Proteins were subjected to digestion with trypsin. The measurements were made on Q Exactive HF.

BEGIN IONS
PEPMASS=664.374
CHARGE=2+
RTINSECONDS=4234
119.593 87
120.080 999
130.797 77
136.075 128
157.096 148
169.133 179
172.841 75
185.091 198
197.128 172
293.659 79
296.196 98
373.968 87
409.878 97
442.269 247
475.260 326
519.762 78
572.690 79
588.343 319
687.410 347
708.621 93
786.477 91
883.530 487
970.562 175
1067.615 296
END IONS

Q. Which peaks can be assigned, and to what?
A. 120.080 -> F immonium | 157.096 -> int. PS-CO | 169.133 -> int. PV-CO | 185.091 -> int. PS | 197.128 -> int. PV | 296.196 -> int. PVV | 442.269 -> y9^2 | 475.260 -> y5 | 588.343 -> y6 | 687.410 -> y7 | 786.477 -> y8 | 883.530 -> y9 | 970.562 -> y10 | 1067.615 -> y11

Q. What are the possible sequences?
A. [+42.0106]-AFPSPVVIGATAR, probability 99%